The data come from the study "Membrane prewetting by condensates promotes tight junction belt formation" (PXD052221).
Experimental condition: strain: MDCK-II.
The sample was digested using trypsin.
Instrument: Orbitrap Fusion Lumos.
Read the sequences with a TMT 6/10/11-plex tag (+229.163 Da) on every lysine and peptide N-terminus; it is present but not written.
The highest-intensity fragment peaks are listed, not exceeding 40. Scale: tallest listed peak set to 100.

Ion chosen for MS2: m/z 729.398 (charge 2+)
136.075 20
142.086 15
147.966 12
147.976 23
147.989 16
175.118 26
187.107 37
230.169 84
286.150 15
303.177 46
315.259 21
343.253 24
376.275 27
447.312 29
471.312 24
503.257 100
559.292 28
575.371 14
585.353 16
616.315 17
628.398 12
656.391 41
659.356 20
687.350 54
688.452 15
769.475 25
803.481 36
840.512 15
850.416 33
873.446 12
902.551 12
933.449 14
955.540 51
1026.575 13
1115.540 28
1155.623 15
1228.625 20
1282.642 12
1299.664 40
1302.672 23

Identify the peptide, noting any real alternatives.
  LQNAIADAEQR, probability 99%

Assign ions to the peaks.
175.118 → y1
230.169 → whole tag
286.150 → y2-NH3
303.177 → y2
315.259 → a1
343.253 → b1
471.312 → b2
503.257 → y4
585.353 → b3
628.398 → a4
656.391 → b4
769.475 → b5
840.512 → b6
873.446 → y8
955.540 → b7
1026.575 → b8
1115.540 → y10
1155.623 → b9

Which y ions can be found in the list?
y1, y2, y4, y8 and y10.